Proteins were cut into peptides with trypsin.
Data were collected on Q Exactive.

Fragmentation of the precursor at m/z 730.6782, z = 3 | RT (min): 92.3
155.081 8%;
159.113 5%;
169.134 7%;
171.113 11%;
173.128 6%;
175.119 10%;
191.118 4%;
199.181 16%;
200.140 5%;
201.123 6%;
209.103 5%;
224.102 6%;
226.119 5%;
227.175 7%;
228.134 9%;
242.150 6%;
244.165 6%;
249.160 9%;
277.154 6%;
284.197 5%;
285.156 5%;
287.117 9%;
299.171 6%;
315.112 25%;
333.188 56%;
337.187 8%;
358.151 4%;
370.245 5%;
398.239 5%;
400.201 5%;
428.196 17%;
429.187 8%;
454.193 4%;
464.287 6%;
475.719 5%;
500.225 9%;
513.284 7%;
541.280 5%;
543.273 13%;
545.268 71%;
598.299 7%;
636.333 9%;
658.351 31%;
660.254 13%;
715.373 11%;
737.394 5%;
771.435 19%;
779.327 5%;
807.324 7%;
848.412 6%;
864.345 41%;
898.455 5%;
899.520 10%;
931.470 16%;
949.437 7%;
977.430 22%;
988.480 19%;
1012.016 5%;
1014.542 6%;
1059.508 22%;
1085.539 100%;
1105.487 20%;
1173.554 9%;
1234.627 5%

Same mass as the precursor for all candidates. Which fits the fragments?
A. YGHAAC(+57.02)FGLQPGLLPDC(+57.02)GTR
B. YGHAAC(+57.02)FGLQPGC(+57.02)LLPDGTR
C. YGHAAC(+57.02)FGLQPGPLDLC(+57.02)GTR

B fits best.

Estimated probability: 0.99
Fragment matches: 175.12 = y1 | 333.19 = y3 | 545.27 = y5 | 658.35 = y6 | 771.44 = y7 | 931.47 = y8 | 988.48 = y9 | 1085.54 = y10 | 543.27 = y10²⁺ | 358.15 = b3 | 429.19 = b4 | 500.23 = b5 | 660.25 = b6 | 807.32 = b7 | 864.35 = b8 | 977.43 = b9 | 1105.49 = b10 | 598.30 = y11-H2O²⁺ | 779.33 = a7 | 949.44 = a9 | 155.08 = internal-PG | 171.11 = internal-GL | 199.18 = internal-LL-CO | 209.10 = internal-HA | 226.12 = internal-QP | 227.18 = internal-LL | 242.15 = internal-LQ | 299.17 = internal-GLQ | 315.11 = internal-PGC(+57.02) | 428.20 = internal-PGC(+57.02)L | 541.28 = internal-PGC(+57.02)LL